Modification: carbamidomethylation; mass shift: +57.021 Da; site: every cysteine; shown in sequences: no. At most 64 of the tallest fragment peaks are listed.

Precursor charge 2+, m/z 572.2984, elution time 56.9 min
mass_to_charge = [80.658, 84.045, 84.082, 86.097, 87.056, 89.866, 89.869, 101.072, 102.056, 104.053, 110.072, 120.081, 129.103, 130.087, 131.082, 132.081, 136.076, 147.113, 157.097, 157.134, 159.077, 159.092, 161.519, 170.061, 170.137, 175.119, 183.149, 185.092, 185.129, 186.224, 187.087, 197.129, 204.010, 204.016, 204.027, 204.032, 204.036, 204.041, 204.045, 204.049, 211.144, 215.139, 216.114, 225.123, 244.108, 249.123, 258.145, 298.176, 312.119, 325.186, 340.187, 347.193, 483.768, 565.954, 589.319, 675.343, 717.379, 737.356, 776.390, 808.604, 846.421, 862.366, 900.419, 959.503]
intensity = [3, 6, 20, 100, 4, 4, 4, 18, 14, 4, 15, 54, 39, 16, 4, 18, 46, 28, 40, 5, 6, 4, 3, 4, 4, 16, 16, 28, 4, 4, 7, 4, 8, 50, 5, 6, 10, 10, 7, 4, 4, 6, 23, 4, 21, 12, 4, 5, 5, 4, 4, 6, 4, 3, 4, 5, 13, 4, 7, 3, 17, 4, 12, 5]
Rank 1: SPLEQLEAEK
Confidence in the match: 99%
Modifications: none; Theoretical neutral mass: 1142.5819 Da; Mass error: +0.3 ppm; Share of listed intensity explained: 45%; Backbone bonds with an ion: 6 of 9; Precursor neutral mass: 1142.582 Da; Order taken from the database: S1-P2, L6-E7, A8-E9
Interpreted peaks:
- imm E-H2O, 84.05
- imm K-NH3, 84.08
- imm L/I, 86.10
- imm Q, 101.07
- imm E, 102.06
- y(1)-H2O, 129.10
- y(1)-NH3, 130.09
- y(1), 147.11
- a(2), 157.10
- b(2), 185.09
- y(2)-H2O, 258.15
- b(3), 298.18
- internal PLE, 340.19
- y(3), 347.19
- y(5), 589.32
- y(6), 717.38
- y(7), 846.42
- y(8), 959.50

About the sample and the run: The peptides come from proteins digested with trypsin. Data were collected on Q Exactive.